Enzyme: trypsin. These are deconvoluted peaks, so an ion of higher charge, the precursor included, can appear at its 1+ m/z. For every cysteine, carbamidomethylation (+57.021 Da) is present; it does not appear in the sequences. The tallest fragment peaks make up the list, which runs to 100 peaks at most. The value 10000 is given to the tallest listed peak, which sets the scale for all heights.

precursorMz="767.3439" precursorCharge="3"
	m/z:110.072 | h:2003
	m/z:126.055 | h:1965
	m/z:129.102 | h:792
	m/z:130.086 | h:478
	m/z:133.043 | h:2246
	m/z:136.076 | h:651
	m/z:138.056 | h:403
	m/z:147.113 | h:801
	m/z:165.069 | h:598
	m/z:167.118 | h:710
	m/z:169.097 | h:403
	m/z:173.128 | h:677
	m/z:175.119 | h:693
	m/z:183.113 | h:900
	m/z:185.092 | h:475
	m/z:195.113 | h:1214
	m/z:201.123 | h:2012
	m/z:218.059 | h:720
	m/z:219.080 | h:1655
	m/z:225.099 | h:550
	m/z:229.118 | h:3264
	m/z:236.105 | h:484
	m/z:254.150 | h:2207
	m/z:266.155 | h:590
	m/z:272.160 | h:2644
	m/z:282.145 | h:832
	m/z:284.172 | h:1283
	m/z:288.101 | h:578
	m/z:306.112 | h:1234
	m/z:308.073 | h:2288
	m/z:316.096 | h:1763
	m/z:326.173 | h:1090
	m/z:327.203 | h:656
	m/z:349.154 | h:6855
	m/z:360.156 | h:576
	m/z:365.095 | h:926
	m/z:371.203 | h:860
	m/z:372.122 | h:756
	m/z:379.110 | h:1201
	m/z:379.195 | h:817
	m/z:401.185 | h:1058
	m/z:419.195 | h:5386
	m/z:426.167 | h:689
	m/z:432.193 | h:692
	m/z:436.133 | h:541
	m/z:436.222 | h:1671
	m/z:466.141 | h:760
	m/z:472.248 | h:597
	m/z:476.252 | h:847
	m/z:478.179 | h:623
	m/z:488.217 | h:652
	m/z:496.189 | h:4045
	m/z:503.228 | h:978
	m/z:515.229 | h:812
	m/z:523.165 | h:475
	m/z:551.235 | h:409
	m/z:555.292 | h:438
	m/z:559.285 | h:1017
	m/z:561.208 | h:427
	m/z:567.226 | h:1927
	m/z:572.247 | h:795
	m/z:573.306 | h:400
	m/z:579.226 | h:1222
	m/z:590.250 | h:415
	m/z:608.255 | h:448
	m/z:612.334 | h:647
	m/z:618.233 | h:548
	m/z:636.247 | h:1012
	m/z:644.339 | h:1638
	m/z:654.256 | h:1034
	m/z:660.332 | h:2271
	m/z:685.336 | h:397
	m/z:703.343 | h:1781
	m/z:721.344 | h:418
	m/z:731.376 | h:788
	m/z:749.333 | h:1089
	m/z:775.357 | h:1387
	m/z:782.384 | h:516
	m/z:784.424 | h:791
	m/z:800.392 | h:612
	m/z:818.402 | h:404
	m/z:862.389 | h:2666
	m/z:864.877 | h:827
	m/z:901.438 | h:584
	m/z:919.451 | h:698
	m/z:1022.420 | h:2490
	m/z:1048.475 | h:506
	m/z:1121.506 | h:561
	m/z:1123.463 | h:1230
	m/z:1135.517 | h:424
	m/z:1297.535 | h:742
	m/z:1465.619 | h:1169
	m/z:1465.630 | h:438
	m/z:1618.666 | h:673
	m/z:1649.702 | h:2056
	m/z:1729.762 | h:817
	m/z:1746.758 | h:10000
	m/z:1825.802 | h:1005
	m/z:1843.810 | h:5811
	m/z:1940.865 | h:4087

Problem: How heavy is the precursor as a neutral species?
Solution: Taking the proton mass 1.00728 off the m/z and then multiplying by 3 gives 2299.010 Da.

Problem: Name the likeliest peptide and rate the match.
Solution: LDMPPPPSPASSTCSDTSTSHK
Est. probability: 0.99

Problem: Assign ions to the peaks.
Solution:
H immonium	110.072
y1-H2O	129.102
y1-NH3	130.086
C(cam) immonium	133.043
y1	147.113
a2	201.123
b2	229.118
internal PPS	282.145
y2	284.172
b3	360.156
y3	371.203
internal PPPS	379.195
y4	472.248
internal PPPPS	476.252
y5	559.285
internal PPPPSP	573.306
y6	660.332
y7	775.357
y8	862.389
y17-H2O++	864.877
y9	1022.420
y10	1123.463
y12	1297.535
y14	1465.619
y16	1649.702
y17	1746.758
y18-H2O	1825.802
y18	1843.810
y19	1940.865

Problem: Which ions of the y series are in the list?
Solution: y1, y2, y3, y4, y5, y6, y7, y8, y9, y10, y12, y14, y16, y17, y18 and y19.

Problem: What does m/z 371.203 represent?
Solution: The peak at m/z 371.203 belongs to y3, i.e. the last 3 residues (SHK), charge 1+.